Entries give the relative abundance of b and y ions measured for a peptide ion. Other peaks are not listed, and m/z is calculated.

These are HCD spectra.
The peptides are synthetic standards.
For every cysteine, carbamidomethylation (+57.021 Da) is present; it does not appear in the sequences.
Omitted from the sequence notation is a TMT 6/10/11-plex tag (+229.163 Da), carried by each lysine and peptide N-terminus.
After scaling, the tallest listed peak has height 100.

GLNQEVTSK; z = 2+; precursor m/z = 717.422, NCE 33
287.192 31 b1
376.276 58 y1
400.276 62 b2
463.308 60 y2
514.319 45 b3
564.355 100 y3
642.377 39 b4
663.424 76 y4
771.420 94 b5
792.466 47 y5
870.488 83 b6
920.525 25 y6
971.536 35 b7
1034.568 53 y7
1058.568 28 b8

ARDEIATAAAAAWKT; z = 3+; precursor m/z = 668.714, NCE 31
120.066 1 y1
286.671 7 b3^2
332.205 4 y3^2
351.193 7 b4^2
407.735 2 b5^2
443.253 7 b6^2
477.323 38 y2
493.777 17 b7^2
529.296 46 b8^2
564.814 86 b9^2
572.335 2 b3
600.333 100 b10^2
635.851 80 b11^2
663.403 54 y3
671.370 44 b12^2
734.440 38 y4
764.409 4 b13^2
805.477 25 y5
814.462 1 b5
876.514 14 y6
885.499 3 b6
947.551 7 y7
986.547 2 b7
1018.588 3 y8
1057.584 3 b8
1119.636 1 y9
1128.621 3 b9
1199.658 3 b10
1270.695 2 b11
1341.732 3 b12

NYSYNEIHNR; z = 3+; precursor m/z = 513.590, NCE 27
175.119 10 y1
213.614 31 y3^2
270.156 27 y4^2
289.162 32 y2
334.677 6 y5^2
344.213 9 b1
391.699 20 y6^2
426.221 100 y3
473.230 6 y7^2
507.276 25 b2
516.747 2 y8^2
539.305 42 y4
594.308 50 b3
625.804 3 b8^2
668.347 16 y5
682.825 1 b9^2
757.372 22 b4
782.390 15 y6
871.415 11 b5
945.454 2 y7
1000.457 15 b6
1113.541 3 b7

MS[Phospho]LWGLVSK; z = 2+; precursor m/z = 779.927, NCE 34
361.211 66 b1
376.276 54 y1
463.308 91 y2
528.209 19 b2
562.376 52 y3
641.293 6 b3
675.460 23 y4
732.482 100 y5
827.372 12 b4
884.394 7 b5
918.561 60 y6
997.478 6 b6
1031.645 37 y7
1096.546 6 b7

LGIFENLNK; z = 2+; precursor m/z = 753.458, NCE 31
343.254 93 b1
376.276 60 y1
400.276 72 b2
490.319 61 y2
513.360 100 b3
603.403 30 y3
660.428 41 b4
717.446 64 y4
789.471 52 b5
846.488 44 y5
903.514 37 b6
993.557 78 y6
1016.598 24 b7
1106.641 13 y7
1130.641 19 b8
1163.662 69 y8

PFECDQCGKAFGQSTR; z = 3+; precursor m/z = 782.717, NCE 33
175.119 25 y1
474.291 12 b2
548.279 12 y5
590.835 6 y9^2
603.334 19 b3
670.851 6 y10^2
695.347 12 y6
734.880 100 y11^2
763.365 6 b4
766.384 12 y7
790.884 19 b9^2
826.402 19 b10^2
872.409 12 y13^2
878.392 50 b5
899.936 12 b11^2
928.447 6 b12^2
936.930 6 y14^2
1086.516 19 b15^2

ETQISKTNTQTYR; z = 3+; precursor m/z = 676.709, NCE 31
175.119 100 y1
359.213 33 b1
573.350 67 b6^2
835.457 33 y12^2